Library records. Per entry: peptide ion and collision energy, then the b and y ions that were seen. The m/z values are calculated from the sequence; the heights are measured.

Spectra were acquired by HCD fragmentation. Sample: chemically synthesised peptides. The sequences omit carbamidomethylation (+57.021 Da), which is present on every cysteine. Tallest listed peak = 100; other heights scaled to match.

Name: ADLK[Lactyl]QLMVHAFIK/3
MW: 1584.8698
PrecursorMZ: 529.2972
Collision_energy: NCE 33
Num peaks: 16
147.113 74 y(1)
187.071 58 b(2)
260.197 23 y(2)
300.155 12 b(3)
308.184 29 y(5)^2
407.265 40 y(3)
423.239 11 y(7)^2
478.302 48 y(4)
479.781 23 y(8)^2
500.271 21 b(4)
615.361 85 y(5)
643.868 44 y(10)^2
714.430 77 y(6)
845.470 100 y(7)
958.554 87 y(8)
1086.613 58 y(9)

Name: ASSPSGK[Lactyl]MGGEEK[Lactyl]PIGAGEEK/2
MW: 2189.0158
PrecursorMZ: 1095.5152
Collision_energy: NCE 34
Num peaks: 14
147.113 6 y(1)
276.155 10 y(2)
462.219 30 y(4)
533.257 11 y(5)
590.278 64 y(6)
687.331 7 b(7)
703.362 5 y(7)
800.415 100 y(8)
972.965 6 y(18)^2
1000.531 12 y(9)
1258.616 5 y(11)
1315.638 8 y(12)
1372.659 27 y(13)
1503.700 21 y(14)

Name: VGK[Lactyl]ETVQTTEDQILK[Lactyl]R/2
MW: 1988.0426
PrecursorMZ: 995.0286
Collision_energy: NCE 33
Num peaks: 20
175.119 31 y(1)
357.213 73 b(3)
375.235 17 y(2)
486.256 25 b(4)
488.319 26 y(3)
587.304 11 b(5)
588.317 3 y(9)^2
601.403 11 y(4)
686.372 6 b(6)
729.462 38 y(5)
814.430 3 b(7)
844.489 18 y(6)
973.531 19 y(7)
1074.579 49 y(8)
1175.627 97 y(9)
1303.685 100 y(10)
1402.754 48 y(11)
1503.801 42 y(12)
1614.822 7 b(14)
1632.844 25 y(13)

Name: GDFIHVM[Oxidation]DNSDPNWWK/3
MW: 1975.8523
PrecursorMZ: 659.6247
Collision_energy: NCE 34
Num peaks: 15
147.113 78 y(1)
173.056 20 b(2)
320.124 14 b(3)
333.192 21 y(2)
335.171 9 b(6)^2
365.687 31 y(5)^2
519.271 22 y(3)
570.267 12 b(5)
633.314 21 y(4)
669.336 16 b(6)
730.367 100 y(5)
816.371 11 b(7)
845.394 10 y(6)
932.426 10 y(7)
1132.473 9 b(10)

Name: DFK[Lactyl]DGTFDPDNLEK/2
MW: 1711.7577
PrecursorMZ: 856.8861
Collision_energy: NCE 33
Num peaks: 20
147.113 8 y(1)
263.103 6 b(2)
276.155 6 y(2)
389.239 6 y(3)
463.219 37 b(3)
503.282 16 y(4)
548.235 1 b(9)^2
578.246 3 b(4)
618.309 3 y(5)
715.362 100 y(6)
719.312 1 b(12)^2
725.838 1 y(12)^2
736.315 4 b(6)
830.389 18 y(7)
883.383 1 b(7)
977.457 16 y(8)
1078.505 7 y(9)
1135.527 26 y(10)
1250.554 31 y(11)
1450.670 4 y(12)

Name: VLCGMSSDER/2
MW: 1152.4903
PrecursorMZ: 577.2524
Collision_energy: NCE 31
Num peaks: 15
175.119 33 y(1)
213.160 38 b(2)
304.162 75 y(2)
373.190 14 b(3)
419.188 5 y(3)
430.212 6 b(4)
471.176 13 y(8)^2
506.221 17 y(4)
527.718 1 y(9)^2
561.252 10 b(5)
593.253 48 y(5)
724.293 22 y(6)
781.315 72 y(7)
941.345 100 y(8)
1054.429 14 y(9)